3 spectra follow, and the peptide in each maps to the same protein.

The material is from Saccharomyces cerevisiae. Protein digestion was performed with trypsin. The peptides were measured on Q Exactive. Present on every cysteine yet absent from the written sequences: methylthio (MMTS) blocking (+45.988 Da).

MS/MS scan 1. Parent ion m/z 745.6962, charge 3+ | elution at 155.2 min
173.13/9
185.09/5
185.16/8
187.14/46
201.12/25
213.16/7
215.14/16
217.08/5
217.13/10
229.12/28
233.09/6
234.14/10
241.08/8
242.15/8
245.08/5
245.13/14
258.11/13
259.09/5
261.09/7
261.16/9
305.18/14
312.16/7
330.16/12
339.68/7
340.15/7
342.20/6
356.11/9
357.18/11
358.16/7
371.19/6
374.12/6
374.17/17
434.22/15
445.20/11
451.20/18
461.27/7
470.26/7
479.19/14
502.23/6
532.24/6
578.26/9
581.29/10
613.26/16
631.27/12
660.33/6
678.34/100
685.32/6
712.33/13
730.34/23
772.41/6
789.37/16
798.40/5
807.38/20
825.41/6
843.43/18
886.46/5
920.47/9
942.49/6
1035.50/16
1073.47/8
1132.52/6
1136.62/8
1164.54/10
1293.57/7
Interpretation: EMIQEVIVEEDLEPFEASK (99%)
Ions assigned: [(234.14, "y(2)"), (305.18, "y(3)"), (434.22, "y(4)"), (581.29, "y(5)"), (678.34, "y(6)"), (339.68, "y(6)++"), (807.38, "y(7)"), (920.47, "y(8)"), (1035.50, "y(9)"), (1164.54, "y(10)"), (1293.57, "y(11)"), (261.09, "b(2)"), (374.17, "b(3)"), (502.23, "b(4)"), (631.27, "b(5)"), (730.34, "b(6)"), (843.43, "b(7)"), (942.49, "b(8)"), (660.33, "y(6)-H2O"), (789.37, "y(7)-H2O"), (613.26, "b(5)-H2O"), (712.33, "b(6)-H2O"), (825.41, "b(7)-H2O"), (233.09, "a(2)"), (185.16, "VI-CO internal"), (201.12, "EV-CO internal"), (213.16, "VI internal"), (217.08, "ED-CO internal"), (217.13, "PF-CO internal"), (229.12, "EV internal"), (241.08, "EE-H2O internal"), (242.15, "IQ internal"), (245.08, "ED internal"), (245.13, "PF internal"), (258.11, "QE internal"), (259.09, "EE internal"), (342.20, "EVI internal"), (356.11, "EED-H2O internal"), (357.18, "QEV internal"), (371.19, "IQE internal"), (374.12, "EED internal"), (445.20, "PFEA internal"), (470.26, "IQEV internal"), (532.24, "PFEAS internal")]
Probable second peptide in the scan: TLDTLLQTTLHLNPDVSINK, charge 3, m/z 746.08; its peaks: b(2) 215.14, y(2) 261.16, b(3) 330.16, y(4) 461.27, y(7) 772.41, y(8) 886.46

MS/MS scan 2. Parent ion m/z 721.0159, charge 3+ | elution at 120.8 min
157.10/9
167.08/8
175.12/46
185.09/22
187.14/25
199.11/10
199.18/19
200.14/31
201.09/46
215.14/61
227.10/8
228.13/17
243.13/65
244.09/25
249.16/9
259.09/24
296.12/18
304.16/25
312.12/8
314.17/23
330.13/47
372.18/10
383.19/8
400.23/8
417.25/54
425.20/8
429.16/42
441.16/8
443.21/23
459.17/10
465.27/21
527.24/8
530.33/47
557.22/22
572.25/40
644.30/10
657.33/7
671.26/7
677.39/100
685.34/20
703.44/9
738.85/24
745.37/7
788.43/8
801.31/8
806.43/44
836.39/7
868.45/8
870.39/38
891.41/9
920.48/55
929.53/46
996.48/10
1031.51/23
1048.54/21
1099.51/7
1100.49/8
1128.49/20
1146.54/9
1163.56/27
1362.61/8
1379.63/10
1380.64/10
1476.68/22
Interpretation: LEAEEIPSEDQNEFLLER (99%)
Ions assigned: [(175.12, "y(1)"), (304.16, "y(2)"), (417.25, "y(3)"), (530.33, "y(4)"), (677.39, "y(5)"), (806.43, "y(6)"), (920.48, "y(7)"), (1048.54, "y(8)"), (1163.56, "y(9)"), (1379.63, "y(11)"), (1476.68, "y(12)"), (738.85, "y(12)++"), (243.13, "b(2)"), (314.17, "b(3)"), (443.21, "b(4)"), (572.25, "b(5)"), (685.34, "b(6)"), (788.43, "y(6)-H2O"), (1031.51, "y(8)-NH3"), (1146.54, "y(9)-NH3"), (1362.61, "y(11)-NH3"), (425.20, "b(4)-H2O"), (215.14, "a(2)"), (157.10, "PS-CO internal"), (167.08, "PS-H2O internal"), (185.09, "PS internal"), (201.09, "EA internal"), (244.09, "DQ internal"), (259.09, "EE internal"), (312.12, "EAE-H2O internal"), (330.13, "EAE internal"), (372.18, "EEI internal"), (429.16, "PSED internal"), (459.17, "EAEE internal"), (557.22, "PSEDQ internal"), (671.26, "PSEDQN internal"), (1380.64, "y(11) iso1")]

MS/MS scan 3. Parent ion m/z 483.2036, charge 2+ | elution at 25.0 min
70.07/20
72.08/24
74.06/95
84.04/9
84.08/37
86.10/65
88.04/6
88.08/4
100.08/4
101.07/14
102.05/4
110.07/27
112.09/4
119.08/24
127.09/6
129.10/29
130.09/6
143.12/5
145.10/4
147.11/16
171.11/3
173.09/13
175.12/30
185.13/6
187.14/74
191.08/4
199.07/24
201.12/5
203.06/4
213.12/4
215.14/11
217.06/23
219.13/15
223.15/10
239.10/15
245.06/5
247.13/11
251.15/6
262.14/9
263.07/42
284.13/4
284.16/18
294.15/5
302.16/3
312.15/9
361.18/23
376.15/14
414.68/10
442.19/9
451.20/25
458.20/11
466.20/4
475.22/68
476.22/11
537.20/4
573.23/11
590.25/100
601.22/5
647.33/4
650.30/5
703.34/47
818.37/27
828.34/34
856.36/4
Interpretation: M(+15.99)DLDNGER (99%)
Ions assigned: [(175.12, "y(1)"), (361.18, "y(3)"), (475.22, "y(4)"), (590.25, "y(5)"), (703.34, "y(6)"), (818.37, "y(7)"), (263.07, "b(2)"), (376.15, "b(3)"), (458.20, "y(4)-NH3"), (573.23, "y(5)-NH3"), (199.07, "b(2)-CH4SO"), (245.06, "b(2)-H2O"), (312.15, "b(3)-CH4SO"), (451.20, "precursor-CH4SO++"), (84.04, "Imm-E-H2O"), (86.10, "Imm-L/I"), (88.04, "Imm-D"), (102.05, "Imm-E"), (112.09, "Imm-R-NH3")]

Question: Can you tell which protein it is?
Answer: Fatty acid synthase subunit alpha (FAS2, P19097).